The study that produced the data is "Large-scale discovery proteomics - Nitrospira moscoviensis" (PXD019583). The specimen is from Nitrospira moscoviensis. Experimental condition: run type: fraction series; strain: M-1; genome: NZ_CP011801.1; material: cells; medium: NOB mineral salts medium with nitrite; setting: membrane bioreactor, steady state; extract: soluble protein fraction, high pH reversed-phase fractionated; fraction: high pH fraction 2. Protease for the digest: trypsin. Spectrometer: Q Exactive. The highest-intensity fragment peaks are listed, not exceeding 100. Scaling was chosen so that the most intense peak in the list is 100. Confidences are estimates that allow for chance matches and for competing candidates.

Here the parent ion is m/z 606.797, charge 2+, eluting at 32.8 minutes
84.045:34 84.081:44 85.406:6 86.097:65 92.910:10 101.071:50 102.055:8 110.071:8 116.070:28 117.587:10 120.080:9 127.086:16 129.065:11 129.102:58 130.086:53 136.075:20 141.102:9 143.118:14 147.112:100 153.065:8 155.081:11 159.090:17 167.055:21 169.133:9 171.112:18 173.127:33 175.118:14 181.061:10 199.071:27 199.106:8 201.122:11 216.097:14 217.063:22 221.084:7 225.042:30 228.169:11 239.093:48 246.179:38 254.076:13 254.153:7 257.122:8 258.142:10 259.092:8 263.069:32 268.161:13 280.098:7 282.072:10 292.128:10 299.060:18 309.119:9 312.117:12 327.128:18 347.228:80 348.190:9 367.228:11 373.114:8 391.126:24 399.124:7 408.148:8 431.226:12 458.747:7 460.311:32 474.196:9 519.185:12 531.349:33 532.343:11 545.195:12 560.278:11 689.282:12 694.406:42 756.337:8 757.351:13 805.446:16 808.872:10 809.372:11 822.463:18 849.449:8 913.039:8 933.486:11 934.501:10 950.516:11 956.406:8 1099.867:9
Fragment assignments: 147.112 -> y1, 347.228 -> y3, 86.097 -> immonium L/I, 129.102 -> y1-H2O, 130.086 -> y1-NH3, 101.071 -> immonium Q, 84.081 -> immonium K-NH3, 694.406 -> y6, 246.179 -> y2, 84.045 -> immonium Q-NH3, 531.349 -> y5, 460.311 -> y4, 263.069 -> b2, 199.071 -> b2-CH4SO, 391.126 -> b3, 136.075 -> immonium Y, 327.128 -> b3-CH4SO, 822.463 -> y7, 805.446 -> y7-NH3, 519.185 -> b4, 689.282 -> b6-CH4SO, 950.516 -> y8, 228.169 -> y2-H2O, 933.486 -> y8-NH3, 348.190 -> internal-YAI, 373.114 -> b3-H2O
Best candidate: M[+15.9949]DQQYAITVK - 99%
Mods: oxidation on M1
Molecular formula: C52H85N13O18S
Calculated monoisotopic mass: 1211.5856 Da
Backbone bonds with an ion: 8 of 9
Measured neutral mass: 1211.579 Da
Order not fixed by the main ion series: M1-D2